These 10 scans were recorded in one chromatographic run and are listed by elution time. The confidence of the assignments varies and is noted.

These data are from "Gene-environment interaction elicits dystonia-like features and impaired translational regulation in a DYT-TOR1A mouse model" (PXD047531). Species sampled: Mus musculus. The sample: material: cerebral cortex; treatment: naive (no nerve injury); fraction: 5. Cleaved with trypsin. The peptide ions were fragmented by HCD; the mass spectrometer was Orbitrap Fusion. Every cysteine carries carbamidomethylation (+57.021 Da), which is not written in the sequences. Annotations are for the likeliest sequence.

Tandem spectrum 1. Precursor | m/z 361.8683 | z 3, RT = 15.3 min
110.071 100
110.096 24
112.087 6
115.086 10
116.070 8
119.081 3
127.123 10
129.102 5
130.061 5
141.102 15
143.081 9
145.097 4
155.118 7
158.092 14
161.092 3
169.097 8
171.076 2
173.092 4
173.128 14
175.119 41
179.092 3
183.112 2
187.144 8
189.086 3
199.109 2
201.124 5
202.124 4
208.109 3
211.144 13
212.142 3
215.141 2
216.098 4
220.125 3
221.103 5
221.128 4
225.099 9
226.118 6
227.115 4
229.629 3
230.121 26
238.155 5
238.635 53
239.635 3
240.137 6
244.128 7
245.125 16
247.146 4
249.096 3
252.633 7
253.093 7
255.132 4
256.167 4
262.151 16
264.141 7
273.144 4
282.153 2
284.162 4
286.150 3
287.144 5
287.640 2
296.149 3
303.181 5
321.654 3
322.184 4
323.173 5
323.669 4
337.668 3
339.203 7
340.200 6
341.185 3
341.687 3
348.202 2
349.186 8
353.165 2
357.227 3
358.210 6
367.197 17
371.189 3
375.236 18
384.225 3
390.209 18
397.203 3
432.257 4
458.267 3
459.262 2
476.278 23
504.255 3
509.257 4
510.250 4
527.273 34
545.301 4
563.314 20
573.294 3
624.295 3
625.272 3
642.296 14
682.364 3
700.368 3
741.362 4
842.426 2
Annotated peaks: 175.119 (y1); 262.151 (y2); 375.236 (y3); 476.278 (y4); 563.314 (y5); 700.368 (y6); 155.118 (b1); 256.167 (b2); 384.225 (b3); 158.092 (y1-NH3); 245.125 (y2-NH3); 357.227 (y3-H2O); 358.210 (y3-NH3); 458.267 (y4-H2O); 459.262 (y4-NH3); 545.301 (y5-H2O); 682.364 (y6-H2O); 341.687 (y6-H2O++); 238.155 (b2-H2O); 367.197 (b3-NH3); 504.255 (b4-NH3); 252.633 (b4-NH3++); 296.149 (b5-NH3++); 127.123 (a1); 161.092 (internal-ST-CO); 171.076 (internal-ST-H2O); 173.128 (internal-LS-CO); 183.112 (internal-LS-H2O); 187.144 (internal-TL-CO); 189.086 (internal-ST); 201.124 (internal-LS); 215.141 (internal-TL); 225.099 (internal-HS); 110.071 (H immonium); 112.087 (R-NH3 immonium)
First choice: [Delta:H(2)C(2)]-KTQHSTLSR
Certainty: 85%
Also possible: none of these - 15%
Mods: an acetaldehyde adduct on the N-terminus | Calculated mass: 1082.5833 Da | Error: -0.2 ppm | Matched intensity: 47% | Measured neutral mass: 1082.583 Da | Residues whose order the peaks leave open: none

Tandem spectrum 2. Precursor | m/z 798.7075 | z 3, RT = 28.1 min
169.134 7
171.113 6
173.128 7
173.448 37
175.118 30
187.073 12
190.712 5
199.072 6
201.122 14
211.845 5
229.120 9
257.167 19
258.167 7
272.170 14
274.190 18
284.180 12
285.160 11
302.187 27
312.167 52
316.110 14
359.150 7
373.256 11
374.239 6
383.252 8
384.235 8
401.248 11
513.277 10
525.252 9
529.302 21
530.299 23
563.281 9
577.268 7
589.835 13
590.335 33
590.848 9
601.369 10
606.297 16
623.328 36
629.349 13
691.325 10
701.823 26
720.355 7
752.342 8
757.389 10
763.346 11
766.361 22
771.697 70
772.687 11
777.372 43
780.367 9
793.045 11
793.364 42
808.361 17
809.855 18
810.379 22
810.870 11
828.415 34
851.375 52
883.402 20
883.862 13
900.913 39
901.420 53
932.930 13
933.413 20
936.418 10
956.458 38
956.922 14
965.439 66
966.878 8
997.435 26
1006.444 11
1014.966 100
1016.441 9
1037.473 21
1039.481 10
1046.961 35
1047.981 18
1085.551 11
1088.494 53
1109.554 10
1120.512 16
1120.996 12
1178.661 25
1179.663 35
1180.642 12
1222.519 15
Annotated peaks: 175.118 (y1); 623.328 (y4); 312.167 (y4++); 701.823 (y11++); 809.855 (y13++); 997.435 (y16++); 1046.961 (y17++); 1120.512 (y18++); 302.187 (b2); 530.299 (b4); 606.297 (y4-NH3); 808.361 (y6-NH3); 936.418 (y7-NH3); 1037.473 (y8-NH3); 965.439 (y16-CH4SO++); 1014.966 (y17-CH4SO++); 284.180 (b2-H2O); 285.160 (b2-NH3); 513.277 (b4-NH3); 274.190 (a2); 777.372 (prec-CH4SO+++)
First choice: [Delta:H(2)C(2)]-KFVEVM[Oxidation]SEYNATQSDYRER
Certainty: 40%
Also possible: none of these - 60%
Measured neutral mass: 2393.101 Da

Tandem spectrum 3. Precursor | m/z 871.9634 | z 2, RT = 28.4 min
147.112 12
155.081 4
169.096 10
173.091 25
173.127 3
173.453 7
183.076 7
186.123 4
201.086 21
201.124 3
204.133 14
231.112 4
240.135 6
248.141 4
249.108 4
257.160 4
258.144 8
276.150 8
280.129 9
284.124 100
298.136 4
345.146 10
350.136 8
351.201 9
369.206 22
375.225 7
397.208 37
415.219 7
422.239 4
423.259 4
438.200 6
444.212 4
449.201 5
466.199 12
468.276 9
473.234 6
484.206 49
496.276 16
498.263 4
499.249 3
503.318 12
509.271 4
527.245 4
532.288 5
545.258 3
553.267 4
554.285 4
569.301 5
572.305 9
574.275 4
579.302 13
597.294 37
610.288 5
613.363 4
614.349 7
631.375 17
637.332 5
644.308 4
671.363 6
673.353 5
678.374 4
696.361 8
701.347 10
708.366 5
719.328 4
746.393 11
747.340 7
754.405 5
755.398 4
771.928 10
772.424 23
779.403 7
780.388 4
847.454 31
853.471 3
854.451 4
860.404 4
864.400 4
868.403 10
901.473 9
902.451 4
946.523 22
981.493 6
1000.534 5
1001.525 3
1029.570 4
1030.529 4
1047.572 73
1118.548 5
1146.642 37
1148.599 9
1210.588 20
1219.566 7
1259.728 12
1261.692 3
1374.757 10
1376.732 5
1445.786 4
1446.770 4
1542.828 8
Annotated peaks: 147.112 (y1); 375.225 (y3); 503.318 (y4); 631.375 (y5); 746.393 (y6); 847.454 (y7); 946.523 (y8); 1047.572 (y9); 1146.642 (y10); 1259.728 (y11); 1374.757 (y12); 1445.786 (y13); 1542.828 (y14); 771.928 (y14++); 201.086 (b2); 298.136 (b3); 484.206 (b5); 597.294 (b6); 696.361 (b7); 258.144 (y2-H2O); 613.363 (y5-H2O); 614.349 (y5-NH3); 1029.570 (y9-H2O); 1030.529 (y9-NH3); 183.076 (b2-H2O); 280.129 (b3-H2O); 466.199 (b5-H2O); 779.403 (b8-H2O); 173.091 (a2); 169.096 (internal-PA); 173.127 (internal-VT-CO); 201.124 (internal-VT); 257.160 (internal-QK); 284.124 (internal-PAD); 397.208 (internal-PADL); 444.212 (internal-VTDQ); 473.234 (internal-TDQK); 496.276 (internal-PADLV)
First choice: [Delta:H(2)C(2)]-SSPADLVTVTDQKVEK
Certainty: 90%
Mods: an acetaldehyde adduct on the N-terminus | Calculated mass: 1741.9098 Da | Error: +1.4 ppm | Matched intensity: 62% | Measured neutral mass: 1741.912 Da | Residues whose order the peaks leave open: S1-S2, V14-E15

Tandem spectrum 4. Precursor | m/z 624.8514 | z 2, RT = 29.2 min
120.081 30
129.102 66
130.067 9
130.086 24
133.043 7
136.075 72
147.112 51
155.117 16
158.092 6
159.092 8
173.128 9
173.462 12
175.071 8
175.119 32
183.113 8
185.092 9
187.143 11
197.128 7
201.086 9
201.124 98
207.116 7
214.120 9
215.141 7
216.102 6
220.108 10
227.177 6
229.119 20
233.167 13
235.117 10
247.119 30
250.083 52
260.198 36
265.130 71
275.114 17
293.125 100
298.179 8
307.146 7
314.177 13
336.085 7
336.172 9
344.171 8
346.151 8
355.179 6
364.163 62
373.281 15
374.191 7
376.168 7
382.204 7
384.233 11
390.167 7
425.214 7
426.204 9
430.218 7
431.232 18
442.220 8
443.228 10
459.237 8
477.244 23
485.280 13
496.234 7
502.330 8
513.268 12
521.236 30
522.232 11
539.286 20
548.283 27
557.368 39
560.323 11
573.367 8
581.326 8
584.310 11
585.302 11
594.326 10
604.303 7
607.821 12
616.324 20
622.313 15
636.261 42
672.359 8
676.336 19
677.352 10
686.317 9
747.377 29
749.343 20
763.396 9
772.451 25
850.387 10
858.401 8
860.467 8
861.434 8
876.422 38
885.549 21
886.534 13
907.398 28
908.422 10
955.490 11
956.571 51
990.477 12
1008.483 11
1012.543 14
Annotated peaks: 147.112 (y1); 260.198 (y2); 373.281 (y3); 502.330 (y4); 573.367 (y5); 772.451 (y7); 885.549 (y8); 956.571 (y9); 293.125 (b2); 364.163 (b3); 477.244 (b4); 548.283 (b5); 676.336 (b6); 747.377 (b7); 374.191 (b7++); 876.422 (b8); 129.102 (y1-H2O); 130.086 (y1-NH3); 275.114 (b2-H2O); 346.151 (b3-H2O); 459.237 (b4-H2O); 858.401 (b8-H2O); 265.130 (a2); 336.172 (a3)
First choice: [Delta:H(2)C(2)]-EHALAQAELLK
Certainty: 75%
Also possible: none of these - 25%
Measured neutral mass: 1247.688 Da

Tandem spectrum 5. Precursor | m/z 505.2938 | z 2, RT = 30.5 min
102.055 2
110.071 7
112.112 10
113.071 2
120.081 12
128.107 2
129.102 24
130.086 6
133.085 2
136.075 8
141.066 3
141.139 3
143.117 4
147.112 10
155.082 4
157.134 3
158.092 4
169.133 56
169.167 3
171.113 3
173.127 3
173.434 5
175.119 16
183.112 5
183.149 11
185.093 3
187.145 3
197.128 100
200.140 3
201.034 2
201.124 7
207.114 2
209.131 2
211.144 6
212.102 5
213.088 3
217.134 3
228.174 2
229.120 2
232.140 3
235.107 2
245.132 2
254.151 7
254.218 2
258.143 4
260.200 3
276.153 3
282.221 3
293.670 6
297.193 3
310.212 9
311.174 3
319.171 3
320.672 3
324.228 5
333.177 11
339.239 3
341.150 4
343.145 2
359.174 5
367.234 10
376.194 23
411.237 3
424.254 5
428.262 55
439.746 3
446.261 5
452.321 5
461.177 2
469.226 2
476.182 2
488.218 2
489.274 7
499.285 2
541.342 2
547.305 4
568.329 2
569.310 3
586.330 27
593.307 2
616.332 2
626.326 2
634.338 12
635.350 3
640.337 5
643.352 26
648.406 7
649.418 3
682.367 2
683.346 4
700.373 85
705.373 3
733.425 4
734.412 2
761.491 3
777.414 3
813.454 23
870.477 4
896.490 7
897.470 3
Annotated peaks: 175.119 (y1); 232.140 (y2); 319.171 (y3); 376.194 (y4); 489.274 (y5); 586.330 (y6); 293.670 (y6++); 643.352 (y7); 700.373 (y8); 813.454 (y9); 870.477 (y10); 197.128 (b2); 310.212 (b3); 367.234 (b4); 424.254 (b5); 158.092 (y1-NH3); 626.326 (y7-NH3); 682.367 (y8-H2O); 683.346 (y8-NH3); 112.112 (a1); 169.133 (a2); 339.239 (a4); 143.117 (internal-GL-CO); 155.082 (internal-GP); 171.113 (internal-GL); 183.149 (internal-PI-CO); 211.144 (internal-PI); 212.102 (internal-GGP); 258.143 (internal-IGS)
First choice: [Delta:H(2)C(2)]-LGLGGPIGSGR
Certainty: 90%
Mods: an acetaldehyde adduct on the N-terminus | Calculated mass: 1008.5716 Da | Error: +1.4 ppm | Matched intensity: 58% | Measured neutral mass: 1008.573 Da | Residues whose order the peaks leave open: none

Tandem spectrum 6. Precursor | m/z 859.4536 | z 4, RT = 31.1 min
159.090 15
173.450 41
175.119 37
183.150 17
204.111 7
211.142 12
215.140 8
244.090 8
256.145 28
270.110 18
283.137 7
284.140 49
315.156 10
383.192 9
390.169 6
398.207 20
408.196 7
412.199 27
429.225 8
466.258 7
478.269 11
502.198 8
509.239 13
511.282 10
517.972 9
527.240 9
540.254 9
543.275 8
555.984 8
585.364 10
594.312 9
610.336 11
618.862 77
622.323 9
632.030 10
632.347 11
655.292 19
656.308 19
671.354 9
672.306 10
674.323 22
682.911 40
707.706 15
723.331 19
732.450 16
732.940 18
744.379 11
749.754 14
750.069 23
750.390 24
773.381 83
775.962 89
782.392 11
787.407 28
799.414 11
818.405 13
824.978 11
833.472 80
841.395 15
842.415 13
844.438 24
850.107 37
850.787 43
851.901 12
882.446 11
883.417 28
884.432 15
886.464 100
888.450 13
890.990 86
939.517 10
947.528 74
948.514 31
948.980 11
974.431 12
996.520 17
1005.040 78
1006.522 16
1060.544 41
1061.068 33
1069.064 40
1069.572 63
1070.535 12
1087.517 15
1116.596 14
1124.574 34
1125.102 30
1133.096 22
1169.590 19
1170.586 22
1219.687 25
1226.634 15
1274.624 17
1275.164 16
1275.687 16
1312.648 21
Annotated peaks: 175.119 (y1); 585.364 (y5); 618.862 (y11++); 682.911 (y12++); 732.450 (y13++); 775.962 (y14++); 833.472 (y15++); 555.984 (y15+++); 890.990 (y16++); 947.528 (y17++); 632.030 (y17+++); 1005.040 (y18++); 1069.064 (y19++); 1133.096 (y20++); 850.107 (y22+++); 211.142 (b2); 383.192 (b4); 511.282 (b5); 256.145 (b5++); 787.407 (b7); 886.464 (b8); 1169.590 (b10); 1219.687 (y11-NH3); 996.520 (y18-NH3++); 1060.544 (y19-NH3++); 1124.574 (y20-NH3++); 622.323 (b6-H2O); 818.405 (b14-H2O++); 183.150 (a2); 270.110 (internal-PGD); 284.140 (internal-PW); 412.199 (internal-PWQ); 540.254 (internal-PWQQ); 159.090 (W immonium); 1069.572 (y19++ 13C); 1170.586 (b10 13C)
First choice: LPGDKEFVPWQQDLDDSVKPAQQARPTVIR picked at isotope +1
Certainty: 98%
Mods: none | Elemental formula: C153H241N43O47 | Calculated mass: 3432.7790 Da | Matched intensity: 57% | Measured neutral mass: 3433.785 Da (M+1 peak) | Residues whose order the peaks leave open: L1-P2, G3-D4, E6-F7, P9-W10, P20-R25, P26-I29

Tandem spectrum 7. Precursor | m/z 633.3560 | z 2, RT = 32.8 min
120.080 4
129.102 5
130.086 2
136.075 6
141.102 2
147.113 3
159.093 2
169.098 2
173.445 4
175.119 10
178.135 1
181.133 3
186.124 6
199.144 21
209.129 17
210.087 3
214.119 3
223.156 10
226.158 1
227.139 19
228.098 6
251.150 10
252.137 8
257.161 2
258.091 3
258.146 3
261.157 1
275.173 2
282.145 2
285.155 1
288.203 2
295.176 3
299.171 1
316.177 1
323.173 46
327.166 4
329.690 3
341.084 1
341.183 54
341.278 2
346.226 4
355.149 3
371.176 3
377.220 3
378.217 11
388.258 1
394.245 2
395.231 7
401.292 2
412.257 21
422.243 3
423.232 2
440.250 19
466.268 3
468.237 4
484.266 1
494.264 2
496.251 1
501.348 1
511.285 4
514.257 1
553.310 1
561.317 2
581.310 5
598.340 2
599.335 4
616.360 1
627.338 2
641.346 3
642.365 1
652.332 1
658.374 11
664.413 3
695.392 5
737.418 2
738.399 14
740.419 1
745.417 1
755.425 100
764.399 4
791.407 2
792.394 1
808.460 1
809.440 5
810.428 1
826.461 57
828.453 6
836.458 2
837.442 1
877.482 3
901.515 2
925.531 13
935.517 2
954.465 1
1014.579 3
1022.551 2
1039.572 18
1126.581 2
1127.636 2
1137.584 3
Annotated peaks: 175.119 (y1); 288.203 (y2); 401.292 (y3); 561.317 (y4); 658.374 (y5); 329.690 (y5++); 755.425 (y6); 378.217 (y6++); 826.461 (y7); 925.531 (y8); 1039.572 (y9); 227.139 (b2); 341.183 (b3); 440.250 (b4); 511.285 (b5); 641.346 (y5-NH3); 738.399 (y6-NH3); 809.440 (y7-NH3); 1022.551 (y9-NH3); 209.129 (b2-H2O); 323.173 (b3-H2O); 422.243 (b4-H2O); 494.264 (b5-NH3); 199.144 (a2); 412.257 (a4); 141.102 (internal-AP-CO); 169.098 (internal-AP); 186.124 (internal-NV-CO); 214.119 (internal-NV); 258.091 (internal-PC); 285.155 (internal-NVA); 371.176 (internal-PCI); 581.310 (internal-PPCIL)
First choice: [Delta:H(2)C(2)]-LSNVAPPCILR
Certainty: 85%
Also possible: none of these - 15%
Mods: an acetaldehyde adduct on the N-terminus | Calculated mass: 1264.6962 Da | Error: +1.0 ppm | Matched intensity: 72% | Measured neutral mass: 1264.697 Da | Residues whose order the peaks leave open: L1-S2

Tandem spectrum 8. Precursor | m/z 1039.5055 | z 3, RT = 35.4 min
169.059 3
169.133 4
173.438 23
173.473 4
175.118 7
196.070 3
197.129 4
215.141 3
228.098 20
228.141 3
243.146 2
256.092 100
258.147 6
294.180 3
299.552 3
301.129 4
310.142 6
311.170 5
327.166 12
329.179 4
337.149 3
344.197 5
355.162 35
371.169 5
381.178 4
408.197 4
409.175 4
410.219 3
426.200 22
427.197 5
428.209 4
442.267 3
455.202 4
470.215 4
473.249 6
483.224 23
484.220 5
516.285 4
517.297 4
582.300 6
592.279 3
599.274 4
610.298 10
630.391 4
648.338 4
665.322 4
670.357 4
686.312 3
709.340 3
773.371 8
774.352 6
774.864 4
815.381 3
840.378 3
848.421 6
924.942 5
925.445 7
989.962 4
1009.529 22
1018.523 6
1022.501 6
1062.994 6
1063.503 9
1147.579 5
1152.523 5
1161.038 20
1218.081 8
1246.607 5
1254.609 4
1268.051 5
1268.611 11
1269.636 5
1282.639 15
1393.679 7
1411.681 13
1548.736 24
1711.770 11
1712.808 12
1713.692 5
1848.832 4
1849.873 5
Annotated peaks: 175.118 (y1); 630.391 (y6); 1009.529 (y9); 1282.639 (y12); 1411.681 (y13); 1548.736 (y14); 774.864 (y14++); 1711.770 (y15); 1848.832 (y16); 924.942 (y16++); 1062.994 (y18++); 1161.038 (y20++); 256.092 (b2); 355.162 (b3); 426.200 (b4); 483.224 (b5); 1393.679 (y13-H2O); 1152.523 (y20-NH3++); 337.149 (b3-H2O); 409.175 (b4-NH3); 665.322 (b7-H2O); 228.098 (a2); 327.166 (a3); 169.133 (internal-PV-CO); 197.129 (internal-PV); 215.141 (internal-TL); 258.147 (internal-GVT); 301.129 (internal-HY); 344.197 (internal-PVF); 610.298 (internal-PVFEH); 925.445 (y16++ 13C); 1063.503 (y18++ 13C)
First choice: [Delta:H(2)C(2)]-DNVAGVTLPVFEHYHEGTDSYELTGLAR
Certainty: 90%
Mods: an acetaldehyde adduct on the N-terminus | Calculated mass: 3115.4887 Da | Error: +1.9 ppm | Matched intensity: 63% | Measured neutral mass: 3115.495 Da | Residues whose order the peaks leave open: D1-N2, V6-L8, P9-V10, F11-E12, G17-D19, S20-E22, L23-A27

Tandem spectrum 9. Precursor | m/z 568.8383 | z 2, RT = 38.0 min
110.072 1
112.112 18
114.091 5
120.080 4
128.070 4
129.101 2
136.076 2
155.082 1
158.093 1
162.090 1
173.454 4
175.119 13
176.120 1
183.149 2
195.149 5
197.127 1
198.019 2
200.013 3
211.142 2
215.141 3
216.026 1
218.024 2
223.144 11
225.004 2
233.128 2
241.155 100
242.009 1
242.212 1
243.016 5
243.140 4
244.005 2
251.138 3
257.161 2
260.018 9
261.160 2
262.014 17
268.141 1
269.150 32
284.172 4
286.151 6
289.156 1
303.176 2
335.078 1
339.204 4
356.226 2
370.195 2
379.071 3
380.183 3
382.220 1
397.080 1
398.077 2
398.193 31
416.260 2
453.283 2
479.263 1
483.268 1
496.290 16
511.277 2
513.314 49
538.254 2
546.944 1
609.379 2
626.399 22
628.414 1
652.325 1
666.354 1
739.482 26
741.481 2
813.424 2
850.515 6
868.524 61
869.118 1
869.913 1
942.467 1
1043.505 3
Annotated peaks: 175.119 (y1); 303.176 (y2); 416.260 (y3); 513.314 (y4); 257.161 (y4++); 626.399 (y5); 739.482 (y6); 868.524 (y7); 269.150 (b2); 398.193 (b3); 511.277 (b4); 158.093 (y1-NH3); 286.151 (y2-NH3); 496.290 (y4-NH3); 850.515 (y7-H2O); 251.138 (b2-H2O); 380.183 (b3-H2O); 128.070 (a1); 241.155 (a2); 370.195 (a3); 183.149 (internal-IP-CO); 211.142 (internal-IP); 339.204 (internal-PLQ); 176.120 (y1 13C)
First choice: [Delta:H(2)C(2)]-EIEIIPLQR
Certainty: 90%
Mods: an acetaldehyde adduct on the N-terminus | Calculated mass: 1135.6601 Da | Error: +1.7 ppm | Matched intensity: 72% | Measured neutral mass: 1135.662 Da | Residues whose order the peaks leave open: E1-I2

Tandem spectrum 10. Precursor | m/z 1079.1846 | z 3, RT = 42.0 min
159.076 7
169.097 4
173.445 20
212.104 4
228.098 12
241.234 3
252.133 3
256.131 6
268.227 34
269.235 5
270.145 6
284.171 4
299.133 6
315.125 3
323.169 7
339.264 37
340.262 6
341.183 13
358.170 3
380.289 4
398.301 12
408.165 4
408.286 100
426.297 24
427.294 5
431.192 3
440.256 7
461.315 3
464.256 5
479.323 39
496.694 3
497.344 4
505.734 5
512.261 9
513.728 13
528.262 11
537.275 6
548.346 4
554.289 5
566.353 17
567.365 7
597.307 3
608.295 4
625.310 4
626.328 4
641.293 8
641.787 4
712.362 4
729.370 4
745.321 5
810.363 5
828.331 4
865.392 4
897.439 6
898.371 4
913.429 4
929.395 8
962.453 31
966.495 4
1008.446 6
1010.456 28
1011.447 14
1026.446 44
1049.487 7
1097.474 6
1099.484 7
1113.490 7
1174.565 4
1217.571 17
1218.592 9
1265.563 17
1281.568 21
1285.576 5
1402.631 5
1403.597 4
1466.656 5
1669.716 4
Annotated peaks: 284.171 (y2); 528.262 (y4); 745.321 (y6); 929.395 (y8); 1026.446 (y9); 513.728 (y9++); 1113.490 (y10); 1281.568 (y12); 641.293 (y12++); 1466.656 (y14); 268.227 (b1); 339.264 (b2); 426.297 (b3); 408.165 (y7-NH3++); 962.453 (y9-CH4SO); 1008.446 (y9-H2O); 1049.487 (y10-CH4SO); 1217.571 (y12-CH4SO); 408.286 (b3-H2O); 479.323 (b4-H2O); 566.353 (b5-H2O); 398.301 (a3); 159.076 (internal-AS); 169.097 (internal-PA); 252.133 (internal-PAT-H2O); 256.131 (internal-SPA); 270.145 (internal-PAT); 341.183 (internal-PATA); 554.289 (internal-PATAVN)
First choice: [Myristoyl]-GASASSPATAVNASNASDGQPASPPSGCPM[Oxidation]HK
Certainty: 40%
Also possible: none of these - 60%
Measured neutral mass: 3234.532 Da